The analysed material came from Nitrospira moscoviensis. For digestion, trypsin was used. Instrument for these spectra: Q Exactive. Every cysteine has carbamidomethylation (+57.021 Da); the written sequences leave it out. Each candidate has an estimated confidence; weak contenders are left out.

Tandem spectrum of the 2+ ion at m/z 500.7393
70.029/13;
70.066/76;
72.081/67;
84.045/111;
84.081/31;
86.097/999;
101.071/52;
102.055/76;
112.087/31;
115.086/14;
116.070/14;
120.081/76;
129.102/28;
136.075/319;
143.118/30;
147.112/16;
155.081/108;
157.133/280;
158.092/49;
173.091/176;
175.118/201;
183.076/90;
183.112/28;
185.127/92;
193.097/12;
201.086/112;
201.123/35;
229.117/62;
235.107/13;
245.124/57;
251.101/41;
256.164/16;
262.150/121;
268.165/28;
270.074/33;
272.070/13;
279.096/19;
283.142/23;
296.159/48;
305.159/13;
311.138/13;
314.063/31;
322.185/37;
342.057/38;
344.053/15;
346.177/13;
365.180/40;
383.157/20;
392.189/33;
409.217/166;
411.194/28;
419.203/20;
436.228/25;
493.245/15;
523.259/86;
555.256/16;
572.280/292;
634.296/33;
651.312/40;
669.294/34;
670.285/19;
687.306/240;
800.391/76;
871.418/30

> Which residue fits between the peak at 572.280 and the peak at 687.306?
With a residue mass of 115.027, aspartate (D) matches the gap of 115.026.

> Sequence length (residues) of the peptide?
The peptide has 8 residues.

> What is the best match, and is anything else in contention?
{"EALDYFSR": "99%"}

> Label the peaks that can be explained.
84.05 imm E-H2O; 86.10 imm L/I; 102.06 a1; 112.09 imm R-NH3; 120.08 imm F; 136.08 imm Y; 157.13 int(AL-CO); 158.09 y1-NH3; 173.09 a2; 175.12 y1; 183.08 b2-H2O; 185.13 int(AL); 201.09 b2; 201.12 int(LD-CO); 229.12 int(LD); 235.11 int(FS); 245.12 y2-NH3; 251.10 int(DY-CO); 262.15 y2; 279.10 int(DY); 283.14 int(YF-CO); 296.16 b3-H2O; 311.14 int(YF); 392.19 y3-NH3; 409.22 y3; 555.26 y4-NH3; 572.28 y4; 669.29 y5-H2O; 670.29 y5-NH3; 687.31 y5; 800.39 y6

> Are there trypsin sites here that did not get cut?
No.

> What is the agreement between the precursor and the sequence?
We calculate m/z 500.7404, so the error is -2.1 ppm.

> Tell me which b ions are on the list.
b2.